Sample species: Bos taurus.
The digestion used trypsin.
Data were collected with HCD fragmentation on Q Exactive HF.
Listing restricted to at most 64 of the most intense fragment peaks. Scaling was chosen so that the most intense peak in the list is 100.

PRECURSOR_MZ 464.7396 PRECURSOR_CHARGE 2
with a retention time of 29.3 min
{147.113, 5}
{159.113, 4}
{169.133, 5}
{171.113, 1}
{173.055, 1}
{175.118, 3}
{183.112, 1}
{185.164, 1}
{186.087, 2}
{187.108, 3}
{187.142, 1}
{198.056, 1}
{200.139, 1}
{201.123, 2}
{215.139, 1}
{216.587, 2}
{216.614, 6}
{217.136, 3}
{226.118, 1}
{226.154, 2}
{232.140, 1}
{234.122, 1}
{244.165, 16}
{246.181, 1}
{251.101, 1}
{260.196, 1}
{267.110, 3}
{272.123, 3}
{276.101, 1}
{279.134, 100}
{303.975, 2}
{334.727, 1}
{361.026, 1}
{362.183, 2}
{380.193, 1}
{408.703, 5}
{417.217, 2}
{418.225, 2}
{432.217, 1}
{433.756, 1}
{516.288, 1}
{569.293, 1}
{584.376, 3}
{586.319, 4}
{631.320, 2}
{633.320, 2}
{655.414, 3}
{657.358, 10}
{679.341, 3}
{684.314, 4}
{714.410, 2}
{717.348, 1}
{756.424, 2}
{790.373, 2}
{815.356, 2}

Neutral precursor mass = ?
In daltons, 927.465, from (m/z − 1.00728) × 2.

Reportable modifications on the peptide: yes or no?
No modification to report.

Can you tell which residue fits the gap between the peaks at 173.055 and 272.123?
The step is 99.068; valine (V) has residue mass 99.068 and matches it.

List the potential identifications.
GDVANLDPK
Confidence: 0.99

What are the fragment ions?
  147.113 y1
  173.055 b2
  226.154 y2-H2O
  244.165 y2
  272.123 b3
  569.293 y5-NH3
  586.319 y5
  657.358 y6
  756.424 y7

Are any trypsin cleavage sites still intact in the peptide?
The peptide contains none.

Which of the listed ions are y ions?
y1, y2, y5, y6 and y7.

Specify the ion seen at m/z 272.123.
At m/z 272.123 the ion is b3, which denotes the first 3 residues (GDV), charge 1+.